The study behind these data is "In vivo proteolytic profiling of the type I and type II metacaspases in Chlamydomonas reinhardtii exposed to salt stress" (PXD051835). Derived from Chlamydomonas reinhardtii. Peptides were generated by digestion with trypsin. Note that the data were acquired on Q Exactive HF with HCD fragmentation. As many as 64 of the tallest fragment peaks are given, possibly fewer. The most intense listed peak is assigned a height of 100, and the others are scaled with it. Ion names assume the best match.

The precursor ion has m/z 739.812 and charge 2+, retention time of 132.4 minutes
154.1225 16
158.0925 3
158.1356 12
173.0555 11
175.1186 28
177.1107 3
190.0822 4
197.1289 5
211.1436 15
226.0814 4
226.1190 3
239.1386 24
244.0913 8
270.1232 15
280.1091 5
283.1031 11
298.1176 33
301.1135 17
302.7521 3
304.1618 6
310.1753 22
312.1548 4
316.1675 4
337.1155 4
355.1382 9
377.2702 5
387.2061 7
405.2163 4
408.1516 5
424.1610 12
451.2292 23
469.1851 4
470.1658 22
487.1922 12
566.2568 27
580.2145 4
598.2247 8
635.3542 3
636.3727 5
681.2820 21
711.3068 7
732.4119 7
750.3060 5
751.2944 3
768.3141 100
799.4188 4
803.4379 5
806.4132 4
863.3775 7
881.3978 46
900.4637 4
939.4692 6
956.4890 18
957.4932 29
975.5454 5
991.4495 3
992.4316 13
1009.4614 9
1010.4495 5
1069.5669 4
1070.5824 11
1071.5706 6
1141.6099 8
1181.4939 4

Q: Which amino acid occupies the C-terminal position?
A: Residue: arginine (R).

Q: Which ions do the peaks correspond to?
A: {"175.1186": "y1", "304.1618": "y2", "451.2292": "y3", "566.2568": "y4", "681.2820": "y5", "768.3141": "y6", "881.3978": "y7", "1009.4614": "y8", "1181.4939": "y10", "298.1176": "b2", "355.1382": "b3", "470.1658": "b4", "598.2247": "b5", "711.3068": "b6", "158.0925": "y1-NH3", "750.3060": "y6-H2O", "751.2944": "y6-NH3", "991.4495": "y8-H2O", "992.4316": "y8-NH3", "280.1091": "b2-H2O", "580.2145": "b5-H2O", "270.1232": "a2", "173.0555": "internal-GD", "244.0913": "internal-DQ", "301.1135": "internal-GDQ", "487.1922": "internal-WGDQ"}

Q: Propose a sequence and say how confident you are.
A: [-17.0265]-QWGDQLSDDFER (99%)

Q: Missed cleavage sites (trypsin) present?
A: Missed sites: 0.